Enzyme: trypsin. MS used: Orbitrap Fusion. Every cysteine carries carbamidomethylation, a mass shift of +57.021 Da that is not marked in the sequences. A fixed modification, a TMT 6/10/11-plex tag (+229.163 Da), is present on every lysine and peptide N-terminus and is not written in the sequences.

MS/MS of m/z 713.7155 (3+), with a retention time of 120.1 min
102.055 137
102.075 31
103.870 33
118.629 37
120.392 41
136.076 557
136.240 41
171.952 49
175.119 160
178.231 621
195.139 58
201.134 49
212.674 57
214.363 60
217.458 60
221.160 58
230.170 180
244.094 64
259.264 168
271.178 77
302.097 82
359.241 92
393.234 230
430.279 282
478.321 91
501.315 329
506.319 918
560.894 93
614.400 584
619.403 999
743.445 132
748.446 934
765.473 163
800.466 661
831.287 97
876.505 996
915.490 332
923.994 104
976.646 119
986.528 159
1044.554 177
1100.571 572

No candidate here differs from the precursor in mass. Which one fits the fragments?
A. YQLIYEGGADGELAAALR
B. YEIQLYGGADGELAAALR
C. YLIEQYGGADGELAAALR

Answer: C, YLIEQYGGADGELAAALR. Matched b and y ions: 11 for A, 12 for B and 15 for C.

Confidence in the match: 0.99
Assignments: 102.055 = Imm-E | 136.076 = Imm-Y | 175.119 = y1 | 230.170 = tag ion | 244.094 = internal GAD | 271.178 = y2-NH3 | 302.097 = internal DGE | 359.241 = y3 | 393.234 = b1 | 430.279 = y4 | 478.321 = a2 | 501.315 = y5 | 506.319 = b2 | 614.400 = y6 | 619.403 = b3 | 743.445 = y7 | 748.446 = b4 | 800.466 = y8 | 876.505 = b5 | 915.490 = y9 | 986.528 = y10 | 1100.571 = y12